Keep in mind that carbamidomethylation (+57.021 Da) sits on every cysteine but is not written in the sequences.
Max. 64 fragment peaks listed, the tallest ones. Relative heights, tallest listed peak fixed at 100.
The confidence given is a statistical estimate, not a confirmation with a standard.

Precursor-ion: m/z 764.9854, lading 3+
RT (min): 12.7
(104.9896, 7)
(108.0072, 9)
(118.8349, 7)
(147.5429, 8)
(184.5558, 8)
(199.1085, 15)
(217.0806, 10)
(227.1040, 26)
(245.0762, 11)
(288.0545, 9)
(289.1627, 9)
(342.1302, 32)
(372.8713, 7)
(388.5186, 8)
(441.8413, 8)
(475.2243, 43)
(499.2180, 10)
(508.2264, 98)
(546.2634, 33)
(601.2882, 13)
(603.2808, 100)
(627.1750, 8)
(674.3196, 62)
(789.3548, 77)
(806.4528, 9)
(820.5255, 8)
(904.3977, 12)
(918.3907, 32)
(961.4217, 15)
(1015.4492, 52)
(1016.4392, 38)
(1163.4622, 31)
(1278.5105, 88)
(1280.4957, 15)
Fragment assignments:
- 199.11: int(PE-CO)
- 217.08: a2
- 227.10: int(PE)
- 245.08: b2
- 289.16: y2
- 342.13: int(DPE)
- 475.22: y4
- 499.22: y10-H2O 2+
- 508.23: y10 2+
- 546.26: y5
- 601.29: b5
- 603.28: y6
- 674.32: y7
- 789.35: y8
- 904.40: b8
- 918.39: y9
- 961.42: b9
- 1015.45: y10
- 1016.44: y20-NH3 2+
- 1163.46: b11
- 1278.51: b12
Rank 1: DETRVSTN[Deamidated]GSDDPEDAGAGENR
P(correct): 0.99
Bond coverage: 13 of 21

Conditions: Sample source (organism): Homo sapiens. Recorded for this sample: method: Q Exactive, LC-MS/MS. Protease: trypsin. Ions fragmented via HCD.